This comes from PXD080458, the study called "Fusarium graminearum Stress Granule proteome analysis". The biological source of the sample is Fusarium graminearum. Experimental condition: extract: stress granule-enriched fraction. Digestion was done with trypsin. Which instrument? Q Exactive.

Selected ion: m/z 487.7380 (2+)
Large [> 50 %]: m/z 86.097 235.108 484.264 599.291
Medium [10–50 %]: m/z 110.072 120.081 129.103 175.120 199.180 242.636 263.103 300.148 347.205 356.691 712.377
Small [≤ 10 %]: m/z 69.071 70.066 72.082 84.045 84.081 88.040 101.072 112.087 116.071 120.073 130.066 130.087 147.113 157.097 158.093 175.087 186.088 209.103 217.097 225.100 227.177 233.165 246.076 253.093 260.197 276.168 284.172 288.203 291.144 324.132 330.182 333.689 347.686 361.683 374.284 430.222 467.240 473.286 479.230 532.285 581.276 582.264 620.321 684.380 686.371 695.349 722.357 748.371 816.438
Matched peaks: [(175.12, "y1"), (276.17, "y2"), (347.21, "y3"), (484.26, "y4"), (242.64, "y4(2+)"), (599.29, "y5"), (300.15, "y5(2+)"), (712.38, "y6"), (356.69, "y6(2+)"), (430.22, "y7(2+)"), (263.10, "b2"), (158.09, "y1-NH3"), (330.18, "y3-NH3"), (467.24, "y4-NH3"), (581.28, "y5-H2O"), (582.26, "y5-NH3"), (291.14, "y5-H2O(2+)"), (695.35, "y6-NH3"), (347.69, "y6-H2O(2+)"), (88.04, "a1"), (235.11, "a2"), (479.23, "p-NH3(2+)"), (209.10, "int HA"), (225.10, "int DH-CO"), (253.09, "int DH"), (324.13, "int DHA"), (86.10, "immonium L/I"), (110.07, "immonium H"), (112.09, "immonium R-NH3"), (120.08, "immonium F")]
Rank 1: DFIDHATR (prob. 99%)
PTMs: none; Formula: C42H63N13O14; Calculated monoisotopic mass: 973.4617 Da; Share of listed intensity explained: 79%; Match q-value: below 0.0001; From protein: 40S ribosomal protein S3 (FUG_LOCUS465452, A0A2H3HTA7); Species: Gibberella zeae; Measured neutral mass: 973.461 Da; Stretches of unproven order: none